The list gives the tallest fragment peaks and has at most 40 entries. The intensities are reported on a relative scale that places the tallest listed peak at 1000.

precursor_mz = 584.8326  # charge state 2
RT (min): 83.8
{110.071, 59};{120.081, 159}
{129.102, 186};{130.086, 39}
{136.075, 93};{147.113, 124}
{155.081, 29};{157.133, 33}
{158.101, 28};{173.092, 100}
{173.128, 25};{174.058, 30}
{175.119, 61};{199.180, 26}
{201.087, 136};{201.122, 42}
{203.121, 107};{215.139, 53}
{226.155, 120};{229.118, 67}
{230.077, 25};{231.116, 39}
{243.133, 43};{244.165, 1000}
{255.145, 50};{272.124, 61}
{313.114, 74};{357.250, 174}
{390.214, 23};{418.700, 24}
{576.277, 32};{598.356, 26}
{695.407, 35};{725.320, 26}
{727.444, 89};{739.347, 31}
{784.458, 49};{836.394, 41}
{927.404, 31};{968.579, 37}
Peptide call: AEALEQGILPK
P(correct): 99%
Mods: none; Chemical formula: C52H89N13O17; Monoisotopic mass: 1167.6499 Da; Precursor error: +0.6 ppm; Bond coverage: 6 of 10; Neutral mass: 1167.651 Da; Residues whose order the peaks leave open: A1-E2, E5-I8
Peak assignments:
mz,ion
129.102,y1-H2O
130.086,y1-NH3
147.113,y1
173.092,a2
201.087,b2
215.139,internal LE-CO
226.155,y2-H2O
243.133,internal LE
244.165,y2
272.124,b3
357.250,y3
784.458,y7
968.579,y9

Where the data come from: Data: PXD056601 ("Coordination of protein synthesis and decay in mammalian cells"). Source organism: Mus musculus. For digestion, trypsin was used. Acquired on Orbitrap Exploris 480 with HCD.